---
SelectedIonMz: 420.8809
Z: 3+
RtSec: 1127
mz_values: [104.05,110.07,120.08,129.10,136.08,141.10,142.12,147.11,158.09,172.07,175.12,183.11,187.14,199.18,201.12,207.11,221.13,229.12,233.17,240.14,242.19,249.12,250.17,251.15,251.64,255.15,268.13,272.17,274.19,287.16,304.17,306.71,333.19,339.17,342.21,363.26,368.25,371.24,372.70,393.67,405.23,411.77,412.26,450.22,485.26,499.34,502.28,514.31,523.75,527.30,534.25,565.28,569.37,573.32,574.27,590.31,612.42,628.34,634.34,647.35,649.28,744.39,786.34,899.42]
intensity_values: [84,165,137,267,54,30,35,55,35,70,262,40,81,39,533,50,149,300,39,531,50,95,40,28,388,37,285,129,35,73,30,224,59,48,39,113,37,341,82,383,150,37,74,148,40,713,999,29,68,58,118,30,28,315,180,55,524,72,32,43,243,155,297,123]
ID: ITFLHDETER
Reliability: 99%
PTMs: none
Elemental formula: C55H85N15O19
Calculated monoisotopic mass: 1259.6146 Da
Explained intensity: 21%
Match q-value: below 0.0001
Source protein: Uncharacterized protein (DVU_1581, Q72BQ3)
Taxon: Nitratidesulfovibrio vulgaris
Residues whose order the peaks leave open: I1-T2, E7-E9
Peak assignments:
imm H: 110.07
imm F: 120.08
y1-NH3+: 158.09
y1+: 175.12
a2+: 187.14
y6++: 393.67
y7++: 450.22
y8++: 523.75
y4+: 534.25
y5+: 649.28
y6+: 786.34
y7+: 899.42
Further peaks fit a co-eluting peptide: DLLKVPR (2+), giving b2+ 229.12, y2+ 272.17, b3+ 342.21, y3+ 371.24, y4+ 499.34, b5+ 569.37, y5+ 612.42

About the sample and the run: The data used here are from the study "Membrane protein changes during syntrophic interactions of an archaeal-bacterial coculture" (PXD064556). Species in the dataset: Nitratidesulfovibrio vulgaris str. Hildenborough and Methanococcus maripaludis S2. Sample details: material: whole cells; medium: CCMA medium, anaerobic, 37 °C; time: stationary phase. The proteins were cleaved with trypsin. Mass spectrometer Orbitrap Exploris 480, fragmentation HCD.